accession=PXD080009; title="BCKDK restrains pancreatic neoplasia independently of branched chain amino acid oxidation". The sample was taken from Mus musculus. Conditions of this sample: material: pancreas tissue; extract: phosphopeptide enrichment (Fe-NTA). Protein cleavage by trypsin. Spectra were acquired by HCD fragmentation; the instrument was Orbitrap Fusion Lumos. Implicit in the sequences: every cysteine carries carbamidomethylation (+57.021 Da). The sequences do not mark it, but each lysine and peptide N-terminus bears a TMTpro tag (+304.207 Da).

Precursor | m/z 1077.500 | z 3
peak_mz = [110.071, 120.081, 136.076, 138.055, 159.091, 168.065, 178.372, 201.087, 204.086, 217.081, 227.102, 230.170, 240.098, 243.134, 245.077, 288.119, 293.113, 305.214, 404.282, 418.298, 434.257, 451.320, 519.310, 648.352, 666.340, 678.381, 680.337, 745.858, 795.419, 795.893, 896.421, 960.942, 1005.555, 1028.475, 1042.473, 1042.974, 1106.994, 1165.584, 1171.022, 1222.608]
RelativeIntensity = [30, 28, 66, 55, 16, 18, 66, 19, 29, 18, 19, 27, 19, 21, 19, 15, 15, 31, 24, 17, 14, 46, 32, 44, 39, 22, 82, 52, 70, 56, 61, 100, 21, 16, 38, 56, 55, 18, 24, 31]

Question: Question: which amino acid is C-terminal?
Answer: Alanine [A].

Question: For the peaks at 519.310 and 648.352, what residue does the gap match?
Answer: Subtraction gives 129.042, which matches the residue mass of glutamate (E) (129.043).

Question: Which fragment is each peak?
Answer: b1+ (404.282) | b2+ (519.310) | b3+ (648.352) | b4+ (795.419) | b6+ (1005.555) | b7+ (1165.584) | b8+ (1222.608) | b9++ (680.337) | b10++ (745.858) | b13++ (896.421) | b14++ (960.942) | b15++ (1042.473) | b16++ (1106.994) | b17++ (1171.022) | internal EA (201.087) | internal SE (217.081) | internal LE (243.134) | internal DE (245.077) | internal SEA (288.119) | internal EY (293.113) | Imm-H (110.071) | Imm-F (120.081) | Imm-Y (136.076) | cleaved tag (305.214) | b15++ isotope (1042.974)

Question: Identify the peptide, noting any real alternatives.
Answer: VDEFPLCGHMVSDEYEQLSSEALEAA
How sure: 99%

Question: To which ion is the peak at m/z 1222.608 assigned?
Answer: m/z 1222.608, ion b8+, the first 8 residues (VDEFPLCG), charge 1+.

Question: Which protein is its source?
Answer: Large ribosomal subunit protein uL16-like (Rpl10l, P86048), residues 43 to 68; it is shared, with other genes numbering 3.

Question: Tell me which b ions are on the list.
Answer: b1, b2, b3, b4, b6, b7, b8, b9, b10, b13, b14, b15, b16 and b17.

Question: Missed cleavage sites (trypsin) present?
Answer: Missed cleavages: none.